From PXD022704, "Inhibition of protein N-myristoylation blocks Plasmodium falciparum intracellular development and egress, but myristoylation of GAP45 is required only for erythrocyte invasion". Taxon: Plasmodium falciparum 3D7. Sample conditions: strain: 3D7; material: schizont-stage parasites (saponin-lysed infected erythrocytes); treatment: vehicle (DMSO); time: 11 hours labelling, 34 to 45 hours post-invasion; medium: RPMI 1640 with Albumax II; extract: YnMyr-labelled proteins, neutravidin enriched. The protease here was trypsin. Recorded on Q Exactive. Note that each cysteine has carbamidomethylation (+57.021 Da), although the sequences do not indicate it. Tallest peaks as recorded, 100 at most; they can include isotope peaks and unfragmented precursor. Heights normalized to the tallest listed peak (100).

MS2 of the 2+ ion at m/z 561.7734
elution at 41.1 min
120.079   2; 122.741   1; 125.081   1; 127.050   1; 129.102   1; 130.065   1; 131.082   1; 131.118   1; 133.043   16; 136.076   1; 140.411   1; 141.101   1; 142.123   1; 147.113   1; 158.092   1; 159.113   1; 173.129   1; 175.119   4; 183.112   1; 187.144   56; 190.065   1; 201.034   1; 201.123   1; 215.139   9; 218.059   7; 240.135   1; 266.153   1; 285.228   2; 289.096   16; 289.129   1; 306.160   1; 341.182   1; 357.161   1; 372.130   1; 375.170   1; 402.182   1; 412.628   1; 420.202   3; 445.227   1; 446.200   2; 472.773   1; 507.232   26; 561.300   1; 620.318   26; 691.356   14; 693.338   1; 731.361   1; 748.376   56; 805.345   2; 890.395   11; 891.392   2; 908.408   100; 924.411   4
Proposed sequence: TLCGALSNMR (high, 99%)
PTMs: only the fixed ones; Molecular formula: C44H79N15O15S2; Calculated monoisotopic mass: 1121.5321 Da; Mass error: +0.1 ppm; Source protein: Calcium-dependent protein kinase 1 (CDPK1, P62344); Residues: 339-348; Protein's organism: Plasmodium falciparum; Order not shown by the fragments: T1-L2
Fragment annotation:
175.12: y1+
306.16: y2+
420.20: y3+
507.23: y4+
620.32: y5+
691.36: y6+
748.38: y7+
908.41: y8+
215.14: b2+
375.17: b3+
158.09: y1-NH3+
890.40: y8-H2O+
357.16: b3-H2O+
187.14: a2+
173.13: int. LS-CO
183.11: int. LS-H2O
190.07: int. CG-CO
201.12: int. LS
218.06: int. CG
289.10: int. CGA
402.18: int. LCGA
133.04: imm C(cam)
891.39: y8-H2O+ M+1